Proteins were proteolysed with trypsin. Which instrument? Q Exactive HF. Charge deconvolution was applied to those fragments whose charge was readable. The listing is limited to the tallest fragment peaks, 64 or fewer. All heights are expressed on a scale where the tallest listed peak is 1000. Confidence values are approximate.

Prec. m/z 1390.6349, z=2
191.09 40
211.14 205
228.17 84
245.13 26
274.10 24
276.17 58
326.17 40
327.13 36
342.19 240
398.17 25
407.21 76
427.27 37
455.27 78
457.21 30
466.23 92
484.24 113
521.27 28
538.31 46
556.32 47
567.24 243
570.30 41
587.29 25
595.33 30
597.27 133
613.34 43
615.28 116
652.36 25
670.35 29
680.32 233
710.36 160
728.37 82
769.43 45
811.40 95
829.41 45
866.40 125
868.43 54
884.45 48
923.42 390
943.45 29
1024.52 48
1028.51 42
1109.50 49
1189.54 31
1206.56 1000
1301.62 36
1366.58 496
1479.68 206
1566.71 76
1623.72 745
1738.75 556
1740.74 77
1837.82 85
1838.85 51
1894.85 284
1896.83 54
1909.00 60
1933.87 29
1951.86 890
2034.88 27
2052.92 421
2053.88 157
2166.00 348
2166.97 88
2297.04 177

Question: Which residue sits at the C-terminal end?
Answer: R, arginine.

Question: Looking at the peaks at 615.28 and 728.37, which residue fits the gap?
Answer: Difference 113.09, in line with leucine or isoleucine (L/I) (residue mass 113.08).

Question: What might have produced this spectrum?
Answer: DGTPLMLTGGVDGSLC(cam)PWGWLC(cam)MTR
Assignment confidence: very strong

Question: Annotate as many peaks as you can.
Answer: 211.14 = PL internal, 245.13 = LM internal, 274.10 = b(3), 276.17 = y(2), 342.19 = PLM internal, 407.21 = y(3), 455.27 = PLML internal, 466.23 = b(5)-H2O, 484.24 = b(5), 556.32 = PLMLT internal, 567.24 = y(4), 587.29 = a(6), 597.27 = b(6)-H2O, 613.34 = PLMLTG internal, 615.28 = b(6), 680.32 = y(5), 710.36 = b(7)-H2O, 728.37 = b(7), 811.40 = b(8)-H2O, 829.41 = b(8), 866.40 = y(6), 868.43 = b(9)-H2O, 923.42 = y(7), 943.45 = b(10), 1024.52 = b(11)-H2O, 1109.50 = y(8), 1206.56 = y(9), 1366.58 = y(10), 1479.68 = y(11), 1566.71 = y(12), 1623.72 = y(13), 1738.75 = y(14), 1837.82 = y(15), 1894.85 = y(16), 1933.87 = y(17)-H2O, 1951.86 = y(17), 2034.88 = y(18)-H2O, 2052.92 = y(18), 2166.00 = y(19), 2297.04 = y(20)